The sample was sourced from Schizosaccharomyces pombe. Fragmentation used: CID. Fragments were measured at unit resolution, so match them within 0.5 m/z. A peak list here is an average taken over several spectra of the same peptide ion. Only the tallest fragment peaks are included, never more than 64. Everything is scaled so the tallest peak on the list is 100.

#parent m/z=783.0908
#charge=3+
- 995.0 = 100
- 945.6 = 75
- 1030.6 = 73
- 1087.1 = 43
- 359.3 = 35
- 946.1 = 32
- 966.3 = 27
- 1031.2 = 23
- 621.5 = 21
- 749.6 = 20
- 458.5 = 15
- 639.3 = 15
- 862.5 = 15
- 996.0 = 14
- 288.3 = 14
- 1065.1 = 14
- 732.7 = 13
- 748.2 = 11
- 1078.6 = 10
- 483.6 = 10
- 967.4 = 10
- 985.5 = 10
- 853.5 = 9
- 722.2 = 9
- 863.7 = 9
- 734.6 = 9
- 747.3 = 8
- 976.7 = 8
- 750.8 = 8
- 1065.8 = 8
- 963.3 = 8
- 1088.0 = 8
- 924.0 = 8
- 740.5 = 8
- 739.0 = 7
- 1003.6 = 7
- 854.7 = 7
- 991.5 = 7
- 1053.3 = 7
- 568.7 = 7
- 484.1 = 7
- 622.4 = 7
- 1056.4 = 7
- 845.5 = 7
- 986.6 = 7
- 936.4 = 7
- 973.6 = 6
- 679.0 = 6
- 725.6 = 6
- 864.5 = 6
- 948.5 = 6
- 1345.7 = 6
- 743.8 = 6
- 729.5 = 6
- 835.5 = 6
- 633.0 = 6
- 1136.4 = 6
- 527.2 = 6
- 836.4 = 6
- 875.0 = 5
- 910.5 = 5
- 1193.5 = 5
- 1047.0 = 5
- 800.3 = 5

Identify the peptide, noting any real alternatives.
1. M(ox)APPLLTLLSTDSEIQYVALR (prob. 0.99)

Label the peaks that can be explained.
288.3 is y(2)+, 359.3 is y(3)+, 458.5 is y(4)+, 621.5 is y(5)+, 622.4 is y(5)+ iso1, 639.3 is b(6)+, 679.0 is b(13)++, 734.6 is b(14)-H2O++, 739.0 is y(13)-H2O++, 740.5 is b(7)+, 748.2 is y(13)++, 749.6 is y(6)+, 835.5 is b(8)-H2O+, 845.5 is y(7)-NH3+, 853.5 is b(8)+, 862.5 is y(7)+, 945.6 is b(17)++, 948.5 is b(9)-H2O+, 973.6 is y(8)-H2O+, 991.5 is y(8)+, 995.0 is b(18)++, 1030.6 is b(19)++, 1065.1 is y(19)++, 1078.6 is y(9)+, 1087.1 is b(20)++, 1193.5 is y(10)+